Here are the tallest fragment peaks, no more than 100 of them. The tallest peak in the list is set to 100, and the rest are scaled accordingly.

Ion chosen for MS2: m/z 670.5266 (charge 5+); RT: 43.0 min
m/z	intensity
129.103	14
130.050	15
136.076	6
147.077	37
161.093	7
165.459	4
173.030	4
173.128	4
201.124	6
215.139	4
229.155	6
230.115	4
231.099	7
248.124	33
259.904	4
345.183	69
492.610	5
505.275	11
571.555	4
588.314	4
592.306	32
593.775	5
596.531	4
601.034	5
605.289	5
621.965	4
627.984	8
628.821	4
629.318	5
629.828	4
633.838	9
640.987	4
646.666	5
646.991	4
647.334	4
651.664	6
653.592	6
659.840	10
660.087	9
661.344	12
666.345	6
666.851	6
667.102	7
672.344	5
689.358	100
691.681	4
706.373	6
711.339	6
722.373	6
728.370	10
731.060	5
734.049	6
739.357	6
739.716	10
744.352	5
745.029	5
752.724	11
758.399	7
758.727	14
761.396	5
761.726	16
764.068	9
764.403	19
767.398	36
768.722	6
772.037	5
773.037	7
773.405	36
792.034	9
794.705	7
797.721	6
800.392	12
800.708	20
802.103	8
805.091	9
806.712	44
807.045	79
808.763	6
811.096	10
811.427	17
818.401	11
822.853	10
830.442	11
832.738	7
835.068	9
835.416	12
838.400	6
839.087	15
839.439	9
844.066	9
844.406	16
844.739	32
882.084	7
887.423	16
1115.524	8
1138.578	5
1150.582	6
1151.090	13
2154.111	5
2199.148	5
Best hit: DSYDYKDRRNESDKKSIESTIEPSSRTAA
P(correct): 90%
Calculated monoisotopic mass: 3347.5866 Da
Precursor error: +3.0 ppm
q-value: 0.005
Source protein: Protein PRRC2C-like (LOC113493000, A0A7E5VE28)
Observed mass: 3347.597 Da
Stretches of unproven order: D1-D13, K14-E18, S25-T27
Fragment ions: y2 (161.093), y5 (505.275), y6 (592.306), y7 (689.358), y7^2 (345.183), y8 (818.401), b13^2 (822.853), b18^2 (1115.524), b19^3 (773.037), b20^3 (806.712), b21^3 (844.406), b22^3 (887.423), y8-18 (800.392), imm. Y (136.076), b20^3 isotope (807.045), b21^3 isotope (844.739)

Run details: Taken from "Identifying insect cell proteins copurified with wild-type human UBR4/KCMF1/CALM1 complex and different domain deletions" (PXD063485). Source species: Trichoplusia ni. Recorded for this sample: strain: High Five cells; material: purified recombinant human UBR4/KCMF1/CALM1 complex with copurified insect proteins; extract: HisTrap affinity and size-exclusion purification. The digesting enzyme was Asp-N. Data were collected with HCD fragmentation on Orbitrap Exploris 480.